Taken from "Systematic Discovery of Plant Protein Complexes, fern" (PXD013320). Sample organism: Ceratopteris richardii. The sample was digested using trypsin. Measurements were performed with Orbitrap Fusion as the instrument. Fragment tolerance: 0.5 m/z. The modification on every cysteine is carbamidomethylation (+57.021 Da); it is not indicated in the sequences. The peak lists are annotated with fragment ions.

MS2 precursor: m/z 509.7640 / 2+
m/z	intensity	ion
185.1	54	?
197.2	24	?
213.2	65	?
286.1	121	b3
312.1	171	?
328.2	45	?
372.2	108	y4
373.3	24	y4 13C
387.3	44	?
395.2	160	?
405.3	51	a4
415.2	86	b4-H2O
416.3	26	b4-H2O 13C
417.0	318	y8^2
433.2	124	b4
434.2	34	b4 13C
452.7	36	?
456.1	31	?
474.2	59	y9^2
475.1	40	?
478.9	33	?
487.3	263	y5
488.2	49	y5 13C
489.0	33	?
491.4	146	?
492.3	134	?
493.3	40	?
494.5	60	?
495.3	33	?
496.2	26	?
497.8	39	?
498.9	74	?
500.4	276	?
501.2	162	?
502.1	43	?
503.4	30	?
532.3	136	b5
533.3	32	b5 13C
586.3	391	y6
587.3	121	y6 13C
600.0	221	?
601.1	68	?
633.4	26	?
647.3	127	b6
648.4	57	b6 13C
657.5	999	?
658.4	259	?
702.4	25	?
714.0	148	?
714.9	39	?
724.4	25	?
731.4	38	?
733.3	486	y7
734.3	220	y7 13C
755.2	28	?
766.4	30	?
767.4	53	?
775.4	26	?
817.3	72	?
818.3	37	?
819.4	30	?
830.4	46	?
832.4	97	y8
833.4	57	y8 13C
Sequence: ADVFVDPGAK
Assignment confidence: near certain, 99%
Other possibilities: n/a
Mods: none | Formula: C46H71N11O15 | Error: +0.3 ppm | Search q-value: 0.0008 | Protein: Metallo-beta-lactamase domain-containing protein (KP509_11G010400, A0A8T2TRV6) | Residues: 160-169 | Precursor neutral mass: 1017.513 Da